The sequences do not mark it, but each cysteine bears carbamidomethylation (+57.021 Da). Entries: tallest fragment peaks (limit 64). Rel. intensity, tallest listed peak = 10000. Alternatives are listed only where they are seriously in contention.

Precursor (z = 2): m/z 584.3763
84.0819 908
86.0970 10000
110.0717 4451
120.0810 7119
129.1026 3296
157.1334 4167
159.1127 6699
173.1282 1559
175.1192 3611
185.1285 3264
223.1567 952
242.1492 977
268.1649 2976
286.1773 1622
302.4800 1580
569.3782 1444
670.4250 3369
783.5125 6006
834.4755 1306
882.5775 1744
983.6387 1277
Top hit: ALTVLTPALLR
Assignment confidence: secure, 99%
Competing matches: none close
Modified residues: none | Molecular formula: C54H98N14O14 | Cleavages seen: 6 of 10 | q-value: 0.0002 | Residues the ladder does not order: A1-L2, P7-L10
What each peak is:
84.0819 908 ?
86.0970 10000 imm. L/I
110.0717 4451 ?
120.0810 7119 ?
129.1026 3296 ?
157.1334 4167 a2
159.1127 6699 ?
173.1282 1559 ?
175.1192 3611 y1
185.1285 3264 b2
223.1567 952 ?
242.1492 977 ?
268.1649 2976 b3-H2O
286.1773 1622 b3
302.4800 1580 ?
569.3782 1444 y5
670.4250 3369 y6
783.5125 6006 y7
834.4755 1306 ?
882.5775 1744 y8
983.6387 1277 ?

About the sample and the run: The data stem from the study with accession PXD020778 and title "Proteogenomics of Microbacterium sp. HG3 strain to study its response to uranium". Organism(s): Microbacterium sp. The digest was prepared with trypsin. Data acquired on Q Exactive HF.